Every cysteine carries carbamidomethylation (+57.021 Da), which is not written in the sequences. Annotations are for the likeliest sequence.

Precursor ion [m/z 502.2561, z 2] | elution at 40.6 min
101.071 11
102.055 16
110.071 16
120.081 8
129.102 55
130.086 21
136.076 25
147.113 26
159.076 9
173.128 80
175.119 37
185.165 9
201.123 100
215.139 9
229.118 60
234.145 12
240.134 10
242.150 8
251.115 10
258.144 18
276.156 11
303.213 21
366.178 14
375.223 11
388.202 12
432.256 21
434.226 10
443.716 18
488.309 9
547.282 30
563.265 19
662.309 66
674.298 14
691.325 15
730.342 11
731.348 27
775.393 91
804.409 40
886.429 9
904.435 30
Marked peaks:
ion	m/z
y1	175.119
y2	303.213
y3	432.256
y4	547.282
y5	662.309
y6	775.393
y6(2+)	388.202
y7	904.435
b2	229.118
y7-H2O	886.429
y7-H2O(2+)	443.716
a2	201.123
EK-H2O internal	240.134
EK internal	258.144
immonium E	102.055
Interpretation: VEIDDEKR [0.99]
Error: -0.5 ppm; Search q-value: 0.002; Observed mass: 1002.498 Da; Termini: one end was not made by the enzyme

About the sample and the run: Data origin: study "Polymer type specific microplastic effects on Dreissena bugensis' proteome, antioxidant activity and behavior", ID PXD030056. The sample was taken from Dreissena rostriformis bugensis. The sample: material: digestive gland. For digestion, trypsin was used. Source instrument: Q Exactive HF-X.